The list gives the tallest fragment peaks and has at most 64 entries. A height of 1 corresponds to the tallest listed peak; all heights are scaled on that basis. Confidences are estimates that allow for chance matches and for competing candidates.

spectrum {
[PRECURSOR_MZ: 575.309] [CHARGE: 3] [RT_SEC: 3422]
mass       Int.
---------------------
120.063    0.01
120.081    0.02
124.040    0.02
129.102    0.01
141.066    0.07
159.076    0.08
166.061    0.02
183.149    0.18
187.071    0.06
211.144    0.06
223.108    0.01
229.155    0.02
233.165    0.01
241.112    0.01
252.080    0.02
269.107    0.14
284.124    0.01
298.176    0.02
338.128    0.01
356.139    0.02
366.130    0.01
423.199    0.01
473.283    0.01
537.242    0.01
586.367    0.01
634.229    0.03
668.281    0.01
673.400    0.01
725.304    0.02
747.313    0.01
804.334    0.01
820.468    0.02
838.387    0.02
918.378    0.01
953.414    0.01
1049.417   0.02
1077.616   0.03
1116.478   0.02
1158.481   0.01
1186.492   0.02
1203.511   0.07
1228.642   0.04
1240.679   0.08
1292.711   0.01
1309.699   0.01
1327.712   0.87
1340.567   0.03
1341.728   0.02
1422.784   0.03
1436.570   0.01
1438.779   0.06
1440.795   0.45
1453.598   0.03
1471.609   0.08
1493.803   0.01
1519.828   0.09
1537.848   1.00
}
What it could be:
1. GEPLSYTRFSLARQV, 99%
Formula: C77H122N22O23
Backbone bonds with an ion: 9 of 14
Taxon: Homo sapiens
Measured neutral mass: 1722.905 Da
Peak annotations:
m/z 120.081: immonium F
m/z 159.076: a2
m/z 183.149: int PL-CO
m/z 187.071: b2
m/z 211.144: int PL
m/z 284.124: b3
m/z 298.176: int PLS
m/z 473.283: y4
m/z 586.367: y5
m/z 673.400: y6
m/z 820.468: y7
m/z 1077.616: y9
m/z 1240.679: y10
m/z 1309.699: y11-H2O
m/z 1327.712: y11
m/z 1422.784: y12-H2O
m/z 1440.795: y12
m/z 1519.828: y13-H2O
m/z 1537.848: y13
Probably co-isolated: MHSYDLGMNHLGDMT (3+), giving b2 269.107, b3 356.139, b5 634.229, b6 747.313, b7 804.334, y8 918.378, b9 1049.417, y11 1203.511, b13 1471.609

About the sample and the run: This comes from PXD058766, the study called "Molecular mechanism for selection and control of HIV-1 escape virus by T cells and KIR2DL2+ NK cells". The study's record names Homo sapiens and Human immunodeficiency virus 1. The study examines how HLA-C*12:02-restricted CD8+ T cells select an HIV-1 Pol escape mutant (PolV472A) and how KIR2DL2+ NK cells recognise cells infected with it. HLA class I immunopeptidomes were profiled from CD4.221-C*12:02 cells infected with wild-type NL4-3 or the PolV472A mutant virus, each sample split into odd and even HPLC fraction pools. Experimental condition: strain: CD4.221-C*12:02; material: B lymphoblastoid cells; treatment: HIV-1 NL4-3 PolV472A infection; genotype: virus Pol V472A mutant; time: 3 days post infection; extract: HLA class I peptides (W6/32 immunoprecipitation); fraction: even fraction pool. The peptides were analyzed without enzymatic digestion. Analysis was carried out on Q Exactive HF.